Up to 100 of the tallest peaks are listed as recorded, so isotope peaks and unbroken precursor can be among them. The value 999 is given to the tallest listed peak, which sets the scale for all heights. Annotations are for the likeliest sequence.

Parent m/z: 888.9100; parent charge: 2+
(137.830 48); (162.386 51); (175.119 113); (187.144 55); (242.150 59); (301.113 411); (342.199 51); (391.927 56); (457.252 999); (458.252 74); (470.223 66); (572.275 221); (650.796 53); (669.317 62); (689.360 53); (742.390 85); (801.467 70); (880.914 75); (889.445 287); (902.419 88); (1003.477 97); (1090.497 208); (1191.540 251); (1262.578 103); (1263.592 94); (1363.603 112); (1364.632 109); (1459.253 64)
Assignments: 175.119 y1 | 242.150 int(QL) | 301.113 b3 | 457.252 y4 | 458.252 y4 M+1 | 572.275 y5 | 669.317 b7-H2O | 742.390 y7 | 902.419 y8 | 1003.477 y9 | 1090.497 y10 | 1191.540 y11 | 1262.578 y12 | 1263.592 y12 M+1 | 1363.603 y13
Best candidate: GDQLTATSTC(cam)GLN(deam)GPQR (confident)
Modified residues: carbamidomethylation on C10 and deamidation on N13 | Chemical formula: C70H117N23O29S | Calculated monoisotopic mass: 1775.8108 Da | Share of listed intensity explained: 74% | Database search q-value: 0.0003 | Protein: Uncharacterized protein (TRIADDRAFT_24524, B3RUG1) | Residues: 45-61 | Observed mass: 1775.805 Da | Stretches of unproven order: G1-Q3, G11-L12, G14-Q16

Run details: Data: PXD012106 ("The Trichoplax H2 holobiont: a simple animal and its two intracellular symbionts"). The sample comes from Trichoplax sp. H2. Sample details: material: whole animals. Digest: trypsin. MS/MS on Q Exactive, fragmentation by HCD.